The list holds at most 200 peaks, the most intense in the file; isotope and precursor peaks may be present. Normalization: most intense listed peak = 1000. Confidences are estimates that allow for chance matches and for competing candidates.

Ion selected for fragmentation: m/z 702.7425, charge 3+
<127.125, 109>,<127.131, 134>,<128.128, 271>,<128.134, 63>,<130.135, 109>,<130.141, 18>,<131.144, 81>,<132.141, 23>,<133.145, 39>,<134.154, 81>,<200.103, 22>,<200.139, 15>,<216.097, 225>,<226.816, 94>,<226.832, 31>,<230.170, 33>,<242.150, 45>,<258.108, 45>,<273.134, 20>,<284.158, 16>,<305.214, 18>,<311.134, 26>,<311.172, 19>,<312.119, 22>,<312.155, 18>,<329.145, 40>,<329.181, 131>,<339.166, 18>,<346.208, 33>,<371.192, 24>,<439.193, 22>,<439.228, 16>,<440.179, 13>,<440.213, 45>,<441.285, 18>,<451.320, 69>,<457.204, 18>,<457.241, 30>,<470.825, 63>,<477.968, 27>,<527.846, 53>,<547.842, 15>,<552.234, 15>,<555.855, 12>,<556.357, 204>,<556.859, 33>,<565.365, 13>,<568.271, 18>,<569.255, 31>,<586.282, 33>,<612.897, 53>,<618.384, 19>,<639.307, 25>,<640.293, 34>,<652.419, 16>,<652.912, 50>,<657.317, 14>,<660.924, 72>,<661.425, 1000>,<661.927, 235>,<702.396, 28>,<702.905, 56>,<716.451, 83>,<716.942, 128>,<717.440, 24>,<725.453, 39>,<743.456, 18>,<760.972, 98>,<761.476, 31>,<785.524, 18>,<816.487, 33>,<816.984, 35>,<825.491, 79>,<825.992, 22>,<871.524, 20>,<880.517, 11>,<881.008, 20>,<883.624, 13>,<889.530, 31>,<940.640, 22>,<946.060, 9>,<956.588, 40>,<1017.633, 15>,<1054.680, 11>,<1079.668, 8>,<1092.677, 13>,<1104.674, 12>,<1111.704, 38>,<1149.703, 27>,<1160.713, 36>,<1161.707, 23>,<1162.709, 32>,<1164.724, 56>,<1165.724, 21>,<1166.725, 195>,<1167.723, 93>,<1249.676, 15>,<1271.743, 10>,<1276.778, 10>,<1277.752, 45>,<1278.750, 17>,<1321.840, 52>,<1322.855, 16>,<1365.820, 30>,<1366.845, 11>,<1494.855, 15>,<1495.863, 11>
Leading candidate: TNLQEAQPLGNGK[+304.2071]K[+304.2071] 99%
Theoretical neutral mass: 2105.2090 Da
Matched intensity: 75%
Backbone bonds with an ion: 12 of 13
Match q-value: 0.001
Peaks accounted for: y1 451.320 | y2 883.624 | y3 940.640 | y3(2+) 470.825 | y4 1054.680 | y4(2+) 527.846 | y5 1111.704 | y5(2+) 556.357 | y6(2+) 612.897 | y7 1321.840 | y7(2+) 661.425 | y8(2+) 725.453 | y9(2+) 760.972 | y10(2+) 825.491 | y11(2+) 889.530 | y12(2+) 946.060 | b2 216.097 | b3 329.181 | b4 457.241 | b5 586.282 | b6 657.317 | y5-NH3(2+) 547.842 | y7-NH3(2+) 652.912 | y8-NH3(2+) 716.942 | y10-H2O(2+) 816.487 | y11-H2O(2+) 880.517 | y11-NH3(2+) 881.008 | b3-H2O 311.172 | b3-NH3 312.155 | b4-H2O 439.228 | b4-NH3 440.213 | b5-H2O 568.271 | b5-NH3 569.255 | b6-H2O 639.307 | b6-NH3 640.293 | int(AQ) 200.103 | int(LQ) 242.150 | int(QE) 258.108 | int(QEA-H2O) 311.134 | int(QEA) 329.145 | int(LQE) 371.192 | int(QEAQ) 457.204 | int(PLGNGK[+304.2071]) 871.524 | tag ion 305.214 | tag reporter 127.125 | tag reporter 127.131 | tag reporter 128.128 | tag reporter 128.134 | tag reporter 130.135 | tag reporter 130.141 | tag reporter 131.144 | tag reporter 132.141 | tag reporter 133.145 | tag reporter 134.154 | y5(2+)+i 556.859 | y7(2+)+i 661.927 | y8-NH3(2+)+i 717.440 | y9(2+)+i 761.476 | y10-H2O(2+)+i 816.984 | y10(2+)+i 825.992 | y7+i 1322.855

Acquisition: The sample was digested using trypsin. Spectra from Orbitrap Fusion Lumos.